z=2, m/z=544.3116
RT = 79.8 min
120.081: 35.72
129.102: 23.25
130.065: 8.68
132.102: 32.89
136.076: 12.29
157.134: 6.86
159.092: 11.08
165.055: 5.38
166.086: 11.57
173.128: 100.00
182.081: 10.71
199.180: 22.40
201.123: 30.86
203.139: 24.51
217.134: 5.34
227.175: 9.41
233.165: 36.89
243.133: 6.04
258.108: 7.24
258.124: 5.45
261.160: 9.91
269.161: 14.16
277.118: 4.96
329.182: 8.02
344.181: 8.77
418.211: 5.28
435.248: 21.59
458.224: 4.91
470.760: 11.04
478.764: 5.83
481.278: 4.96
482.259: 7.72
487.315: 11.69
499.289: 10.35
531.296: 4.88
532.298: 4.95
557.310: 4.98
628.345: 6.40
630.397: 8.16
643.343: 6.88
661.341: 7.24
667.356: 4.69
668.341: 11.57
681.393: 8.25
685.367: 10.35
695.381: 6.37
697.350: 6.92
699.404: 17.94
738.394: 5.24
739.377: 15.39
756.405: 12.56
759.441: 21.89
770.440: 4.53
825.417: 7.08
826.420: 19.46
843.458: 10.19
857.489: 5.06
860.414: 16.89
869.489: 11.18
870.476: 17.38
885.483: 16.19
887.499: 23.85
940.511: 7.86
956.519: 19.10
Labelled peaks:
- 132.102: y1
- 203.139: y2
- 630.397: y5
- 759.441: y6
- 887.499: y7
- 201.123: b2
- 329.182: b3
- 458.224: b4
- 699.404: b6
- 885.483: b7
- 956.519: b8
- 478.764: b8^2
- 869.489: y7-H2O
- 870.476: y7-NH3
- 435.248: y7-H2O^2
- 681.393: b6-H2O
- 173.128: a2
- 857.489: a7
- 258.108: QE internal
- 258.124: WA internal
- 499.289: LQEK internal
- 557.310: EKLW internal
- 159.092: imm W
ID: SLQEKLWAI
Est. probability: 99%
Mods: none; Chemical formula: C51H82N12O14; Calculated monoisotopic mass: 1086.6073 Da; Explained intensity: 49%; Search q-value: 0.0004; Protein match: Peroxisomal membrane protein 4 (PXMP4, Q9Y6I8); Position in protein: 59-67; Species: Homo sapiens; Precursor neutral mass: 1086.609 Da; Residues the ladder does not order: S1-L2, K5-L6

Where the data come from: The material is from Homo sapiens. The sample: extract: HLA-I bound peptides (immunoprecipitation). The samples were not digested with a protease. Instrument: Orbitrap Fusion Lumos, HCD.